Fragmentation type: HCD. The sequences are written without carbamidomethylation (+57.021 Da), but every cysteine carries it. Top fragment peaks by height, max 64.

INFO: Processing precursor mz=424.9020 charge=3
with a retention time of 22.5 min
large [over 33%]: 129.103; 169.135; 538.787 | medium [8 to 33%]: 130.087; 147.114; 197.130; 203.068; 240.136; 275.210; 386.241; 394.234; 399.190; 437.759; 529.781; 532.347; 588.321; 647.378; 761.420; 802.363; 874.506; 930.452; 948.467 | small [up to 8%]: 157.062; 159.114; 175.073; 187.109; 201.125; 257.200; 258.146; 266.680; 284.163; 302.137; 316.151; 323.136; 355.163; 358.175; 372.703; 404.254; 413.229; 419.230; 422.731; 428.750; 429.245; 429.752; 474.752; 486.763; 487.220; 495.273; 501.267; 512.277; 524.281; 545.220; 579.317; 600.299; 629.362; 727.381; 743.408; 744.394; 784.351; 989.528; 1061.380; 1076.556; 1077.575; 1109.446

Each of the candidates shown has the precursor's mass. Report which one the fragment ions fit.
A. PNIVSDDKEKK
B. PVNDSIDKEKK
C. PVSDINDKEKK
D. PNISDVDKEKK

C

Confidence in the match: 0.99
Peaks accounted for:
147.114 → y1
275.210 → y2
404.254 → y3
532.347 → y4
266.680 → y4++
647.378 → y5
761.420 → y6
874.506 → y7
437.759 → y7++
989.528 → y8
495.273 → y8++
538.787 → y9++
588.321 → y10++
197.130 → b2
284.163 → b3
399.190 → b4
512.277 → b5
129.103 → y1-H2O
130.087 → y1-NH3
257.200 → y2-H2O
386.241 → y3-H2O
629.362 → y5-H2O
743.408 → y6-H2O
744.394 → y6-NH3
372.703 → y6-NH3++
428.750 → y7-H2O++
429.245 → y7-NH3++
486.763 → y8-NH3++
529.781 → y9-H2O++
579.317 → y10-H2O++
169.135 → a2
419.230 → precursor-NH3+++
159.114 → VS-CO internal
175.073 → SD-CO internal
187.109 → VS internal
203.068 → SD internal
240.136 → KE-H2O internal
258.146 → KE internal
302.137 → VSD internal
316.151 → SDI internal
358.175 → NDK internal
487.220 → NDKE internal
501.267 → DKEK internal